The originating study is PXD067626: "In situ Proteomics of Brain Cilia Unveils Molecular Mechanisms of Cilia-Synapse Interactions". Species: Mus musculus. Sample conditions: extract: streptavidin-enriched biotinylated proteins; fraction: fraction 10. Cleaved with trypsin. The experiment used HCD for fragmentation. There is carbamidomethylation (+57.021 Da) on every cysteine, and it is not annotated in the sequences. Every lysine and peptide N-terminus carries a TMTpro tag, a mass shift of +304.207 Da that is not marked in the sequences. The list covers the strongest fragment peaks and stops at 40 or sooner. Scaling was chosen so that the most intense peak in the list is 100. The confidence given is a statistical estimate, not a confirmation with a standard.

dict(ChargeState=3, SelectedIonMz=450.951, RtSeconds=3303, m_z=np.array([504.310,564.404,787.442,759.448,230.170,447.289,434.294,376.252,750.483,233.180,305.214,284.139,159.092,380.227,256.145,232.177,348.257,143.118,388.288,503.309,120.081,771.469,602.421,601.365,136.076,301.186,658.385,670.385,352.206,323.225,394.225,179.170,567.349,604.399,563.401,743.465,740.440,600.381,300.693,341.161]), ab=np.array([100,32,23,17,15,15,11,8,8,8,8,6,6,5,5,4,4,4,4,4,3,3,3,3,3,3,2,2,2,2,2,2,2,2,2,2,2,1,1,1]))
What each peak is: W immonium at 159.09 | PW-CO internal at 256.15 | PW internal at 284.14 | intact tag at 305.21 | GPW internal at 341.16 | a1 at 348.26 | b1 at 376.25 | y1-NH3 at 434.29 | b2 at 447.29 | b3 at 504.31 | y2 at 564.40 | b4 at 601.37 | y3 at 750.48 | a5 at 759.45 | b5 at 787.44
ID: AAGPWLK (confidence 98%)
Formula: C52[13C]14H105N11[15N]4O14 | Calculated monoisotopic mass: 1349.8317 Da | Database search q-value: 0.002 | Protein's organism: Mus musculus | Specificity: one end was not made by the enzyme